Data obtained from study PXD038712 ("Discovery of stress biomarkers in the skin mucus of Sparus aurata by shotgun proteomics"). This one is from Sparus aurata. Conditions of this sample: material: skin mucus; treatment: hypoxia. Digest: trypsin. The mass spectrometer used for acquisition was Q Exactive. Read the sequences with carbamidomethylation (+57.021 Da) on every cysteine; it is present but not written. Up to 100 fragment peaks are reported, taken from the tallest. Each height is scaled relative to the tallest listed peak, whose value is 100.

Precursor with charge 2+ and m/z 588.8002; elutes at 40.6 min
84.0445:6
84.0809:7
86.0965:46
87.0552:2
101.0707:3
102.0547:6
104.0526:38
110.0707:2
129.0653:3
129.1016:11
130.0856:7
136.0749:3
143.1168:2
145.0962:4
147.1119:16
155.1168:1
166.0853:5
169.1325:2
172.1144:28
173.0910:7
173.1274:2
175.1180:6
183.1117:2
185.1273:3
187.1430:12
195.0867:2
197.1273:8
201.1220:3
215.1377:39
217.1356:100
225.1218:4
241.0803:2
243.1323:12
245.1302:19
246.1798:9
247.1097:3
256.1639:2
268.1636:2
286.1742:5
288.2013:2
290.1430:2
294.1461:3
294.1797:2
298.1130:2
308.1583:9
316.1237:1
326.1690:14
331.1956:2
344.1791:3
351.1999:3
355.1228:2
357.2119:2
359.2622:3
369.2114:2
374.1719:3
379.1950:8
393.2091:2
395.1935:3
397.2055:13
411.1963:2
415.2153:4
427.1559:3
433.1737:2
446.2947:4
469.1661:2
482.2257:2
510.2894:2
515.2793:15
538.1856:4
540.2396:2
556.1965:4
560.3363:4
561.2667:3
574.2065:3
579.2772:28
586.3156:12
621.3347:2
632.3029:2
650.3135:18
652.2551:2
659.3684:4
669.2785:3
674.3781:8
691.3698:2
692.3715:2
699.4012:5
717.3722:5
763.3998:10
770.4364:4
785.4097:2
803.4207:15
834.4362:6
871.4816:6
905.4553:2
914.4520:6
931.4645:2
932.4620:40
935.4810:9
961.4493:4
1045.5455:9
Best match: MLEENNSIVK (prob. 99%)
PTMs: none
Molecular formula: C49H85N13O18S
Monoisotopic mass: 1175.5856 Da
Intensity explained: 48%
Cleavages seen: 9 of 9
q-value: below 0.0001
Source protein: Tropomodulin 2 (TMOD3, A0A671XXZ7)
Organism: Sparus aurata
Measured neutral mass: 1175.586 Da
Order not shown by the fragments: none
Ions assigned:
  84.0445 immonium E-H2O
  84.0809 immonium K-NH3
  86.0965 immonium L/I
  87.0552 immonium N
  102.0547 immonium E
  104.0526 immonium M
  129.1016 y1-H2O
  130.0856 y1-NH3
  147.1119 y1
  173.1274 int(SI-CO)
  183.1117 int(SI-H2O)
  201.1220 int(SI)
  217.1356 a2
  245.1302 b2
  246.1798 y2
  298.1130 int(NNS-H2O)
  316.1237 int(NNS)
  359.2622 y3
  374.1719 b3
  393.2091 y7-H2O 2+
  446.2947 y4
  560.3363 y5
  674.3781 y6
  785.4097 y7-H2O
  803.4207 y7
  914.4520 y8-H2O
  932.4620 y8
  1045.5455 y9
Further peaks fit a co-eluting peptide: EITALAPSTM(ox)K (2+, m/z 589.31): b2 243.1323, y2 294.1461, b3 344.1791, y3 395.1935, b4 415.2153, y4 482.2257, y5 579.2772, y6 650.3135, y7 763.3998, y8 834.4362, y9 935.4810